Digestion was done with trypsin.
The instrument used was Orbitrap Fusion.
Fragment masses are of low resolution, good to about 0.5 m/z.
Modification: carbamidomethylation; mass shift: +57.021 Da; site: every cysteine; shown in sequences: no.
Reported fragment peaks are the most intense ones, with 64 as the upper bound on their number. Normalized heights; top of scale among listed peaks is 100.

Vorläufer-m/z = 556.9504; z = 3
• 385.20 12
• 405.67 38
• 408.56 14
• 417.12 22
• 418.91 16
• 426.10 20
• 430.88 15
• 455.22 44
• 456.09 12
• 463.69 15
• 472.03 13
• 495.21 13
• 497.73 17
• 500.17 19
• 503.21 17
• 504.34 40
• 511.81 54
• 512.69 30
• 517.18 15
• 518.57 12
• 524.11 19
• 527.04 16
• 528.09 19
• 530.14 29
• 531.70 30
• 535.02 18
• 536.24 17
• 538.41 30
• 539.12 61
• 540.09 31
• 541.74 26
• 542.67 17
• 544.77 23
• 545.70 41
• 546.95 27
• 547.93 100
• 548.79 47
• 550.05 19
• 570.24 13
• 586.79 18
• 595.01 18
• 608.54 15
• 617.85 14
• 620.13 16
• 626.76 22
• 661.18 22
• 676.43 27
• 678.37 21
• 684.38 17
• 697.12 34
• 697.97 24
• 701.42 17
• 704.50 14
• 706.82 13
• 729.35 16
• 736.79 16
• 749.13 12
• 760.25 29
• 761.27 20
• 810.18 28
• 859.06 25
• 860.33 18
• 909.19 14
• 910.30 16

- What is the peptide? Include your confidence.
  DHTDNNIVVMLVGNK
Confidence: confident, 99%

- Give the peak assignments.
    417.12 y4+
  530.14 y5+
  661.18 y6+
  760.25 y7+
  697.12 b6+
  810.18 b7+
  405.67 b7++
  909.19 b8+
  455.22 b8++
  504.34 b9++
  570.24 b10++
  626.76 b11++
  676.43 b12++